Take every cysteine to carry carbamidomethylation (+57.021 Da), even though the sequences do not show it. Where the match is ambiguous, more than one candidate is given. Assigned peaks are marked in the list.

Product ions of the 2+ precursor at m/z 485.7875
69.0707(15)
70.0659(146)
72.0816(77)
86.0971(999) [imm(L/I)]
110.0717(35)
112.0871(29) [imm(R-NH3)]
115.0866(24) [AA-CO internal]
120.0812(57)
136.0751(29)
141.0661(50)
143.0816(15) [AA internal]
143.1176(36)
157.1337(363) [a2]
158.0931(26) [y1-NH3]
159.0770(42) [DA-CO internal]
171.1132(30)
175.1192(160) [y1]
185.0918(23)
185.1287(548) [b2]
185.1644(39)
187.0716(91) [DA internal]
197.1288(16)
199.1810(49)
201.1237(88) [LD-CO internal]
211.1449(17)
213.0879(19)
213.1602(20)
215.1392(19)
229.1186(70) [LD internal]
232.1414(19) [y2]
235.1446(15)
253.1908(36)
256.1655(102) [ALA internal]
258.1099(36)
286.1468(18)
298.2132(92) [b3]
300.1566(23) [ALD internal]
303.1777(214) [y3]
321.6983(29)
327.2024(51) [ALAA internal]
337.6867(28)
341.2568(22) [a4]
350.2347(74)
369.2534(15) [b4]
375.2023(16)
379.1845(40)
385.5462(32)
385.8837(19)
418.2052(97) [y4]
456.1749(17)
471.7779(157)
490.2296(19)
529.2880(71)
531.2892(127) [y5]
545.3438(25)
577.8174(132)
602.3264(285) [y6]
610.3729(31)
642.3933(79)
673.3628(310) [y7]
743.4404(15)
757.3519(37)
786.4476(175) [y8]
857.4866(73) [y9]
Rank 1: IALAALDAGR
Assignment confidence: very strong, 99%
Mods: none
Elemental formula: C42H75N13O13
Theoretical neutral mass: 969.5607 Da
Share of listed intensity explained: 72%
Bonds covered: 9 of 9
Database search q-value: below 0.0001
From protein: Butyryl-CoA dehydrogenase (acd, Q0RM16)
Taxon: Frankia alni
Stretches of unproven order: none

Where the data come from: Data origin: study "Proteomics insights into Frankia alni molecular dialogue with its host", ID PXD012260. Biological source: Frankia alni ACN14a. Sample conditions: strain: ACN14a. Peptides were produced with trypsin as the protease. The instrument was Q Exactive.